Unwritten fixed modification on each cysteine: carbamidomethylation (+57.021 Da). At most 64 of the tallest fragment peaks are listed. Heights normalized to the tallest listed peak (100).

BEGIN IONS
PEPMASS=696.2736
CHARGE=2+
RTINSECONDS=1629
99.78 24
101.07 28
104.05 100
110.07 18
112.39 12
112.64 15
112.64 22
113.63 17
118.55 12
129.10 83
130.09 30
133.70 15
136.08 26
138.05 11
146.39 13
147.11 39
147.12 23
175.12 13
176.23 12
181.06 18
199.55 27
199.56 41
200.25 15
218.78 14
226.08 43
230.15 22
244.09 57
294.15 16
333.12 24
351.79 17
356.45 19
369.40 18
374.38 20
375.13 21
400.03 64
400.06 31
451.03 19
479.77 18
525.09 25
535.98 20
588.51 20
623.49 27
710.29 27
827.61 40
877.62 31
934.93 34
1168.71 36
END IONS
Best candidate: QDMNSMNNYM(ox)K (0.70) or QDMNSM(ox)NNYMK (0.15)
These differ only in where the modification sits.
Protein match: Uncharacterized protein (c15790_g1_i1, A0A146MG53) | Residues: 134-144 | Organism: Schistosoma mansoni
Annotation for the first candidate: 147.11 = y1, 294.15 = y2, 244.09 = b2, 375.13 = b3, 129.10 = y1-H2O, 130.09 = y1-NH3, 230.15 = y2-CH4SO, 226.08 = b2-H2O, 101.07 = a1, 333.12 = int MNS, 104.05 = immonium M, 136.08 = immonium Y

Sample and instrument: Taxonomy: Schistosoma mansoni. Adult worms perfused from mice at 45 days, fixed in RNAlater, microdissected; sonicated, RapiGest denaturation, reduction/alkylation, trypsin digestion; nano-LC-MS/MS DDA on Q Exactive HF, Orbitrap Fusion (CID/HCD) or Q Exactive (geLC). Conditions of this sample: material: esophageal fragment; time: adult, 45 days after mouse infection. The peptides result from digestion with trypsin.